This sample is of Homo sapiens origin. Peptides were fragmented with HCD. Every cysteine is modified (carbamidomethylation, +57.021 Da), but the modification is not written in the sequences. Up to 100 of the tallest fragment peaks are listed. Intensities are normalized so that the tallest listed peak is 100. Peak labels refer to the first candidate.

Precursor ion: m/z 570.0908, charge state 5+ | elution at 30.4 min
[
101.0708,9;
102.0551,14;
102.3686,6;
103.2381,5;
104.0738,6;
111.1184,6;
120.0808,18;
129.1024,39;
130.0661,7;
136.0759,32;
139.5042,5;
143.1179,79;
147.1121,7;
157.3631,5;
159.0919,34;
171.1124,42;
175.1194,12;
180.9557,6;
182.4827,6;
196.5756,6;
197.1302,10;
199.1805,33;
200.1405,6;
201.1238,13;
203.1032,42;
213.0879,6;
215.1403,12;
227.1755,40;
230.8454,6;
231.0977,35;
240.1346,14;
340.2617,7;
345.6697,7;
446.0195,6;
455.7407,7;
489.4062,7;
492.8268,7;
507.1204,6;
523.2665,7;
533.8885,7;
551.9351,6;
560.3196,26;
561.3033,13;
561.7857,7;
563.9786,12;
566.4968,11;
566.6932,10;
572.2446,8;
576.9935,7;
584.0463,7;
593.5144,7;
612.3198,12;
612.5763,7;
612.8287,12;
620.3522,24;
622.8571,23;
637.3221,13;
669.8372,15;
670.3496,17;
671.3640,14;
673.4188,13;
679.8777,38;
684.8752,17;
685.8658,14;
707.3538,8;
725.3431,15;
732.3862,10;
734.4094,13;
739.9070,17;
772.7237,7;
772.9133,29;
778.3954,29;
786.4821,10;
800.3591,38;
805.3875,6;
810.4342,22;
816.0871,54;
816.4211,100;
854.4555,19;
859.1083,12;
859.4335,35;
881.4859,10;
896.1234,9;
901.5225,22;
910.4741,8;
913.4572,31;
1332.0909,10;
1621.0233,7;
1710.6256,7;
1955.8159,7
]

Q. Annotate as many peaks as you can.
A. 175.1194 is y1 +R, 560.3196 is y4 +EQK, 786.4821 is y6 +LL, 901.5225 is y7 +D, 622.8571 is y10^2+ +SQK, 679.8777 is y11^2+ +N, 772.9133 is y12^2+ +W, 854.4555 is y13^2+ +Y, 707.3538 is y17^3+, 778.3954 is y19^3+ +GR, 816.0871 is y20^3+ +L, 859.1083 is y21^3+ +E, 171.1124 is b2 +AV, 725.3431 is b19^3+, 671.3640 is y11-17^2+, 561.7857 is b11-17^2+, 143.1179 is a2, 566.4968 is prec-18^5+, 566.6932 is prec-17^5+, 101.0708 is imm(Q), 102.0551 is imm(E), 136.0759 is imm(Y), 159.0919 is imm(W), 816.4211 is y20^3+ M+1

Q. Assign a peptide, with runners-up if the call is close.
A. AVTELGRPDAEYWNSQKDLLEQKR (prob. 0.99)